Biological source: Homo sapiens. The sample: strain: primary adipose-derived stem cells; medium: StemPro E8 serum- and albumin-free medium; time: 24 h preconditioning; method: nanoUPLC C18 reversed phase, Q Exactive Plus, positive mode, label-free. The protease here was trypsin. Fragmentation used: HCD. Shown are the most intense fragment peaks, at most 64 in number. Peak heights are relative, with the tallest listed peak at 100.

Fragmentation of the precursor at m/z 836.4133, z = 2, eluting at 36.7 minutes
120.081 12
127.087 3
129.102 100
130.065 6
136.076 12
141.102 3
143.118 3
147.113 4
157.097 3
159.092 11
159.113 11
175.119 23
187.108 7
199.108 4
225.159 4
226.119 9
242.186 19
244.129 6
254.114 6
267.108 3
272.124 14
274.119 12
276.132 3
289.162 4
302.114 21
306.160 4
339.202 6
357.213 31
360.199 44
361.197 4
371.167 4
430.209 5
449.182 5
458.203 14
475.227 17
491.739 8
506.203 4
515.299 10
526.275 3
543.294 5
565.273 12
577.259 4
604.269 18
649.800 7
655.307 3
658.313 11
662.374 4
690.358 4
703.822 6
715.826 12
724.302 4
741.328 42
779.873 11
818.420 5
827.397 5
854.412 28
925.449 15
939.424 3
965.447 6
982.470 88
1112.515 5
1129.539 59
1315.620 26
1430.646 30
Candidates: {"LKDWFGALHEDANR": 0.99}
PTMs: none
Formula: C75H110N22O22
Theoretical neutral mass: 1670.8165 Da
Precursor mass error: -2.7 ppm
Backbone bonds with an ion: 13 of 13
Source protein: Testican-1 (SPOCK1, Q08629)
Species: Homo sapiens
Fragment matches:
120.081	Imm-F
159.092	Imm-W
175.119	y1
225.159	b2-NH3
242.186	b2
244.129	int. KD
267.108	int. HE
274.119	int. DW-CO
289.162	y2
302.114	int. DW
339.202	b3-H2O
357.213	b3
360.199	y3
430.209	int. KDW
449.182	int. DWF
458.203	y4-NH3
475.227	y4
491.739	y9(2+)
506.203	int. DWFG
515.299	a4
543.294	b4
565.273	y10(2+)
604.269	y5
649.800	y11-NH3(2+)
658.313	y11(2+)
690.358	b5
715.826	y12(2+)
724.302	y6-NH3
741.328	y6
779.873	y13(2+)
818.420	b7
854.412	y7
925.449	y8
965.447	y9-NH3
982.470	y9
1112.515	y10-NH3
1129.539	y10
1315.620	y11
1430.646	y12